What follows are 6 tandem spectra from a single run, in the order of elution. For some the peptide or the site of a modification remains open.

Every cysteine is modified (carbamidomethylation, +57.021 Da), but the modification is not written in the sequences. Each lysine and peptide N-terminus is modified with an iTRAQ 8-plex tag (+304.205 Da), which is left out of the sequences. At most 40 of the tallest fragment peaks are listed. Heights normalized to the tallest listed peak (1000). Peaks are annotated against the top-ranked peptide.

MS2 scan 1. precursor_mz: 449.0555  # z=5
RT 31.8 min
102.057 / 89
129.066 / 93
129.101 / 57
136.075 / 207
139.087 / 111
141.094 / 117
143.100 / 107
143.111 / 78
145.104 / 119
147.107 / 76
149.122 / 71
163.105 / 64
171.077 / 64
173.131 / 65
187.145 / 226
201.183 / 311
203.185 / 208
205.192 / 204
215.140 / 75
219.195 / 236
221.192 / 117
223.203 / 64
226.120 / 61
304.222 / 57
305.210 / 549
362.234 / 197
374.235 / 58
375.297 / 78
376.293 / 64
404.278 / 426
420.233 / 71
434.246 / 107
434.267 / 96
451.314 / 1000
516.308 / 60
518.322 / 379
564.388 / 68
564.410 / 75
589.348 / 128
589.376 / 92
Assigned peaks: y1 +K (451.314); y2 +I (564.410); b1 +V (404.278); b2 +N (518.322); a1 (376.293)
Ranking:
* VNAESTENNSLLTIK (high)
Precursor error: -2.8 ppm
Measured neutral mass: 2240.241 Da
Order not fixed by the main ion series: A3-T13

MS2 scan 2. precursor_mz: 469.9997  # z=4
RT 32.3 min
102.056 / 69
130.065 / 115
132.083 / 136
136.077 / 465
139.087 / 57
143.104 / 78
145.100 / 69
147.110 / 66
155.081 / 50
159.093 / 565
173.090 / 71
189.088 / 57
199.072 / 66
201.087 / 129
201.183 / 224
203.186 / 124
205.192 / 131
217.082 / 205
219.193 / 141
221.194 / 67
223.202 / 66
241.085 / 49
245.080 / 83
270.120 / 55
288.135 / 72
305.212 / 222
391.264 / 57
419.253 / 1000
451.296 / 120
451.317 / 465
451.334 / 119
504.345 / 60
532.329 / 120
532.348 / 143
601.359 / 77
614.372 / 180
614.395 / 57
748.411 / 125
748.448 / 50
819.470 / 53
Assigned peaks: y1 +K (451.317); b1 +N (419.253); b4 +ISE (748.411); b3-H2O (601.359); a2 (504.345); int EA-CO (173.090); int SE-CO (189.088); int SE-H2O (199.072); int EA (201.087); int SE (217.082); immonium Y (136.077); immonium W (159.093); tag ion (305.212)
Ranking:
* NISEAEEWYK (very high)
Precursor error: -7.0 ppm
Measured neutral mass: 1875.970 Da
Order not fixed by the main ion series: I2-E4, A5-Y9

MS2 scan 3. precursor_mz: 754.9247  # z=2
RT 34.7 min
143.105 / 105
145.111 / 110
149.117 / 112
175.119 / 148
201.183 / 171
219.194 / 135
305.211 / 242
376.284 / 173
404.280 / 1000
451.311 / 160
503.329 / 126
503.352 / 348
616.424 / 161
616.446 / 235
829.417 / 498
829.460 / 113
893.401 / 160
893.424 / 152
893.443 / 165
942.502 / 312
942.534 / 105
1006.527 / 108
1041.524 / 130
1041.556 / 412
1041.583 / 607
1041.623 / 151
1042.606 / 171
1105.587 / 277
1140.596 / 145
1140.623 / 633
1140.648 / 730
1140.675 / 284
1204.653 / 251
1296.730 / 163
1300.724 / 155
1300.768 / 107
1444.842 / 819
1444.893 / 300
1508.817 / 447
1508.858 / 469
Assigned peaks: y1 +R (175.119); y7 (893.424); y9 +VL (1105.587); b1 +V (404.280); b2 +V (503.352); b3 +L (616.424); y8-CH4SO (942.502); y9-CH4SO (1041.583); a1 (376.284); precursor (1508.858); tag ion (305.211)
Ranking:
* VVLPMEM[+15.9949]TIR (low)
* VVLPM[+15.9949]EMTIR (low)
These differ only in where the modification sits.
Measured neutral mass: 1507.835 Da

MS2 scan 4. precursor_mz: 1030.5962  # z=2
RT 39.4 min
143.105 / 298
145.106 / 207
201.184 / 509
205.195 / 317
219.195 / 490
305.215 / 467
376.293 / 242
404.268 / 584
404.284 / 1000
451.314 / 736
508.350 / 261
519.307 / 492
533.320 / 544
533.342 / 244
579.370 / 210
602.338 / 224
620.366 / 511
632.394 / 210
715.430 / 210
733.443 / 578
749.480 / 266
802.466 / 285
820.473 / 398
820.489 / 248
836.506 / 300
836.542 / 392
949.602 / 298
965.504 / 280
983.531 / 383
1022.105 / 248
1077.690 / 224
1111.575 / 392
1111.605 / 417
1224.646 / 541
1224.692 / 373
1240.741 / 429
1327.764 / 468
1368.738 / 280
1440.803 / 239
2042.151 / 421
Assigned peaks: y1 +K (451.314); y2 +Q (579.370); y4 +GL (749.480); y5 +S (836.506); y6 +L (949.602); y8 +YQ (1240.741); y9 +S (1327.764); b1 +V (404.284); b2 +E (533.320); b3 +S (620.366); b4 +L (733.443); b5 +S (820.473); b6 +Y (983.531); b7 +Q (1111.605); b8 +L (1224.692); b10 +SG (1368.738); b3-H2O (602.338); b4-H2O (715.430); b5-H2O (802.466); a1 (376.293); tag ion (305.215)
Ranking:
* VESLSYQLSGLQK (very high)
Precursor error: +0.2 ppm
Measured neutral mass: 2059.178 Da
Order not fixed by the main ion series: none

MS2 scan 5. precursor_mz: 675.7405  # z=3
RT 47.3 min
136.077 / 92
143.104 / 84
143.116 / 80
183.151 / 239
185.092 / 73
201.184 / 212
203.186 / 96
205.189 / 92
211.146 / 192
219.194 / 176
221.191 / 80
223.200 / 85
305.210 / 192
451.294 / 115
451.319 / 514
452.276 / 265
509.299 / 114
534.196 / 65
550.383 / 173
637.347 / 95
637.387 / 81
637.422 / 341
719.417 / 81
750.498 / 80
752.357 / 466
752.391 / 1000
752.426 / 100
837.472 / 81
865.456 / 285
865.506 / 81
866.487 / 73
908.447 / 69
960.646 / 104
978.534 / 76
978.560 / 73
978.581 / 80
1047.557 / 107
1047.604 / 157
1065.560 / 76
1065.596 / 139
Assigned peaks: y1 +K (451.319); y2 +V (550.383); y3 +S (637.422); y4 +L (750.498); y6 +PL (960.646); b1 +F (452.276); b2 +G (509.299); b4 +QD (752.391); b5 +I (865.456); b6 +I (978.560); b7 +S (1065.596); b7-H2O (1047.557); int PL-CO (183.151); int SP (185.092); int PL (211.146)
Ranking:
* FGQDIISPLLSVK (very high)
Precursor error: -6.6 ppm
Measured neutral mass: 2024.200 Da
Order not fixed by the main ion series: Q3-D4, P8-L9

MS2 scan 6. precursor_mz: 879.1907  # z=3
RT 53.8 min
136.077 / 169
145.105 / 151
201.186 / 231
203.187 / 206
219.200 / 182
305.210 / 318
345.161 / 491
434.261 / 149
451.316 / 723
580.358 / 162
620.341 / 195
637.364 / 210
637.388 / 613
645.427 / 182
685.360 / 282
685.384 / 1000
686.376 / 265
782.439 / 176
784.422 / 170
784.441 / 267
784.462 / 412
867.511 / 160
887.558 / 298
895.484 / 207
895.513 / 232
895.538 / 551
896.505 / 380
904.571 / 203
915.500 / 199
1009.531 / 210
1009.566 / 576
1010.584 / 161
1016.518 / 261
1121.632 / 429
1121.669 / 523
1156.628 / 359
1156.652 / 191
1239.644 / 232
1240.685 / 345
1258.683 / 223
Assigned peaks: y1 +K (451.316); y6 (904.571); b3 +LVQ (645.427); b5 +IE (887.558); b7 +YA (1121.669); y15-H2O^2 (784.462); immonium Y (136.077)
Ranking:
* LVQIEYALAAVAGGAPSVGIK (high)
Precursor error: -2.6 ppm
Measured neutral mass: 2634.550 Da
Order not fixed by the main ion series: L1-Q3, I4-E5, Y6-A7, L8-A15, P16-I20

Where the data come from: Taxonomy: Felis catus. Proteins were subjected to digestion with trypsin. Instrument: TripleTOF 5600.